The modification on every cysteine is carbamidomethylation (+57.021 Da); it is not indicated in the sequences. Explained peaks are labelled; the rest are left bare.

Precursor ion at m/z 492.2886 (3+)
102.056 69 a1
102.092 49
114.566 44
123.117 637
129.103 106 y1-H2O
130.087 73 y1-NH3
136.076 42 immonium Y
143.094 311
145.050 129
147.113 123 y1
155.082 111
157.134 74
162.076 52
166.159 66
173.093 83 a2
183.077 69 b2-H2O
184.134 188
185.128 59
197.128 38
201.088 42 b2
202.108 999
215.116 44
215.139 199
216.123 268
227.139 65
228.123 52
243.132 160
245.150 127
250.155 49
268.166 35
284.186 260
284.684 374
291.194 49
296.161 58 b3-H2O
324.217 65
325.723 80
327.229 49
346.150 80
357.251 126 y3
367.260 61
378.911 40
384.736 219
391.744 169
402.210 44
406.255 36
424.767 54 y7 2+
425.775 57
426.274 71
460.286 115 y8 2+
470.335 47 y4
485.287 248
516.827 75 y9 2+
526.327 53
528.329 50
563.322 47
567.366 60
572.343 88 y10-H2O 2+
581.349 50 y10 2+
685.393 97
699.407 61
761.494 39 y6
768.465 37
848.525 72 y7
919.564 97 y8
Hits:
  EALEIASYKLPIK, 99%
Mods: none | Elemental formula: C69H115N15O20 | Calculated monoisotopic mass: 1473.8443 Da | Bond coverage: 9 of 12 | From protein: Large ribosomal subunit protein uL16c (rpl16, D1J745) | Observed mass: 1473.844 Da

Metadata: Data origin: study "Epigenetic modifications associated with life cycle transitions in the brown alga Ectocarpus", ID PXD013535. The sample derives from Ectocarpus siliculosus. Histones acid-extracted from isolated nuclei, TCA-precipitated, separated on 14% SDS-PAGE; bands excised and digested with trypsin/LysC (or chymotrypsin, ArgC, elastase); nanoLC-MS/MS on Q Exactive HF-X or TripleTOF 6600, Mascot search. The sample: strain: Ec32; material: histones from isolated nuclei; extract: acid-extracted histones, SDS-PAGE gel band, protease digest. Protein cleavage by trypsin. Recorded with HCD fragmentation (instrument: Q Exactive HF-X).